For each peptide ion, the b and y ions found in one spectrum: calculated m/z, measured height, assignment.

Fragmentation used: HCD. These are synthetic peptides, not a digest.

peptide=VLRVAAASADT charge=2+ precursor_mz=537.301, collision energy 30
(120.066,52) <y1>
(213.160,4) <b2>
(235.092,85) <y2>
(305.705,2) <b6 2+>
(306.130,4) <y3>
(341.224,6) <b7 2+>
(369.261,10) <b3>
(384.740,15) <b8 2+>
(393.162,6) <y4>
(420.259,6) <b9 2+>
(464.199,4) <y5>
(468.329,5) <b4>
(477.772,7) <b10 2+>
(535.236,3) <y6>
(539.366,24) <b5>
(610.404,42) <b6>
(681.441,75) <b7>
(768.473,55) <b8>
(839.510,100) <b9>
(861.442,10) <y9>
(954.537,47) <b10>
(974.527,2) <y10>

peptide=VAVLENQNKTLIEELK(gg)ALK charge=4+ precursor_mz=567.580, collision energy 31
(147.113,36) <y1>
(171.113,100) <b2>
(260.197,17) <y2>
(270.181,28) <b3>
(287.190,3) <y4 2+>
(331.234,32) <y3>
(343.732,7) <y5 2+>
(383.265,6) <b4>
(408.253,3) <y6 2+>
(472.774,7) <y7 2+>
(498.777,5) <b9 2+>
(529.316,9) <y8 2+>
(549.301,17) <b10 2+>
(573.372,61) <y4>
(586.004,3) <y14 3+>
(605.843,3) <b11 2+>
(629.018,13) <y15 3+>
(636.382,3) <y10 2+>
(662.385,5) <b12 2+>
(666.713,24) <y16 3+>
(686.456,39) <y5>
(699.735,10) <y17 3+>
(723.414,9) <y18 3+>
(757.451,10) <y12 2+>
(815.499,47) <y6>
(821.480,11) <y13 2+>
(878.502,37) <y14 2+>
(943.023,55) <y15 2+>
(944.541,85) <y7>
(999.565,36) <y16 2+>
(1057.625,28) <y8>
(1097.595,8) <b10>
(1170.709,4) <y9>
(1210.679,8) <b11>
(1271.757,4) <y10>

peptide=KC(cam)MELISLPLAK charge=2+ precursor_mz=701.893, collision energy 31
(147.113,17) <y1>
(218.150,34) <y2>
(289.133,18) <b2>
(331.234,6) <y3>
(420.173,6) <b3>
(428.287,100) <y4>
(431.712,3) <b7 2+>
(488.254,3) <b8 2+>
(536.780,6) <b9 2+>
(541.371,12) <y5>
(549.216,7) <b4>
(628.403,40) <y6>
(637.846,2) <y11 2+>
(662.300,15) <b5>
(741.487,29) <y7>
(775.384,17) <b6>
(854.571,23) <y8>
(862.416,15) <b7>
(975.500,40) <b8>
(983.614,24) <y9>
(1072.553,2) <b9>
(1114.654,37) <y10>
(1185.637,8) <b10>
(1256.674,6) <b11>
(1274.685,34) <y11>

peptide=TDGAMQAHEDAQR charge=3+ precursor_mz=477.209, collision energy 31
(175.119,11) <y1>
(217.082,33) <b2>
(274.103,10) <b3>
(374.215,22) <y3>
(378.175,18) <y6 2+>
(413.694,15) <y7 2+>
(477.723,33) <y8 2+>
(489.242,15) <y4>
(543.243,52) <y9 2+>
(578.762,14) <y10 2+>
(607.273,100) <y11 2+>
(618.284,33) <y5>
(664.786,52) <y12 2+>
(755.343,49) <y6>
(826.380,51) <y7>
(954.439,15) <y8>
(1085.479,3) <y9>

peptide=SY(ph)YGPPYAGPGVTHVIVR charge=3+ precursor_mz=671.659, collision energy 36
(175.119,12) <y1>
(274.187,3) <y2>
(312.203,5) <y5 2+>
(331.069,100) <b2>
(362.727,3) <y6 2+>
(387.271,10) <y3>
(412.261,1) <y7 2+>
(440.772,1) <y8 2+>
(486.340,14) <y4>
(489.298,18) <y9 2+>
(494.132,16) <b3>
(517.809,17) <y10 2+>
(551.154,12) <b4>
(553.327,11) <y11 2+>
(623.399,18) <y5>
(634.859,5) <y12 2+>
(648.207,5) <b5>
(683.385,26) <y13 2+>
(724.446,31) <y6>
(731.912,59) <y14 2+>
(745.259,3) <b6>
(760.423,4) <y15 2+>
(823.515,6) <y7>
(880.536,13) <y8>
(977.589,37) <y9>
(1034.611,50) <y10>
(1105.648,32) <y11>
(1268.711,13) <y12>
(1365.764,25) <y13>

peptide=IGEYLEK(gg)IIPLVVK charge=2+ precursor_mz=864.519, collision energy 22
(147.113,7) <y1>
(171.113,2) <b2>
(246.181,20) <y2>
(300.155,6) <b3>
(345.250,8) <y3>
(458.334,2) <y4>
(463.219,13) <b4>
(555.386,100) <y5>
(576.303,17) <b5>
(576.871,2) <y9 2+>
(633.413,9) <y10 2+>
(668.471,45) <y6>
(692.398,2) <b11 2+>
(705.345,14) <b6>
(714.945,26) <y11 2+>
(741.932,8) <b12 2+>
(779.466,12) <y12 2+>
(781.555,31) <y7>
(791.466,7) <b13 2+>
(807.977,33) <y13 2+>
(947.483,24) <b7>
(1023.693,26) <y8>
(1060.567,34) <b8>
(1152.735,32) <y9>
(1173.651,78) <b9>
(1265.819,15) <y10>
(1383.788,4) <b11>
(1428.882,2) <y11>
(1482.857,13) <b12>
(1581.925,6) <b13>